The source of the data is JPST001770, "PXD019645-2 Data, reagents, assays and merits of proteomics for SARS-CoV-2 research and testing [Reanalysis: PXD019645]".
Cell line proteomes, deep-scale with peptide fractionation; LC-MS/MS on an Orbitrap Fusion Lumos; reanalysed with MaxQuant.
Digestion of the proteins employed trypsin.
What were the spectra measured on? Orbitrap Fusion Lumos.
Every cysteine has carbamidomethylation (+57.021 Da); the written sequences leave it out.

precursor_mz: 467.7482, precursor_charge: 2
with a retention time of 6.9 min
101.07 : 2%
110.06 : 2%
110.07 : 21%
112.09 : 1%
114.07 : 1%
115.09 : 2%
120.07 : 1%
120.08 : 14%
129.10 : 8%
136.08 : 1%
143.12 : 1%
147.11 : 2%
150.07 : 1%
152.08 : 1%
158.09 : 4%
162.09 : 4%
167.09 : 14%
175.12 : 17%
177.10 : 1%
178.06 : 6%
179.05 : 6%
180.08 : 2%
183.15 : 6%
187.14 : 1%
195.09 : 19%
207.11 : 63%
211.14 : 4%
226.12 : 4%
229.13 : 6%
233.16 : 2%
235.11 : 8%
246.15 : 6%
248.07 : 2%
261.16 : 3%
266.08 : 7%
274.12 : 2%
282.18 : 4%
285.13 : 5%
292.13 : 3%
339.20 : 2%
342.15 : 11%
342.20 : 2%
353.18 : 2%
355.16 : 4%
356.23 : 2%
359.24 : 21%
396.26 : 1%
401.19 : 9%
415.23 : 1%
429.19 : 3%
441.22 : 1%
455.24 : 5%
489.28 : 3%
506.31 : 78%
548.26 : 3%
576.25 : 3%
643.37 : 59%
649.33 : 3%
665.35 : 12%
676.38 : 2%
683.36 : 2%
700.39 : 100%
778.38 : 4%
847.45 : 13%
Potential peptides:
1. SFGHFIAR (99%)
Modified residues: none | Calculated mass: 933.4821 Da | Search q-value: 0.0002 | Measured neutral mass: 933.482 Da | Residues whose order the peaks leave open: none
Fragment ions: 175.12 (y1), 246.15 (y2), 359.24 (y3), 506.31 (y4), 643.37 (y5), 700.39 (y6), 847.45 (y7), 235.11 (b2), 292.13 (b3), 429.19 (b4), 576.25 (b5), 158.09 (y1-17), 229.13 (y2-17), 489.28 (y4-17), 683.36 (y6-17), 274.12 (b3-18), 207.11 (a2), 401.19 (a4), 548.26 (a5), 167.09 (internal GH-28), 195.09 (internal GH), 233.16 (internal FI-28), 261.16 (internal FI), 285.13 (internal HF), 342.15 (internal FGH), 455.24 (internal GHFI), 110.07 (Imm-H), 112.09 (Imm-R-17), 120.08 (Imm-F)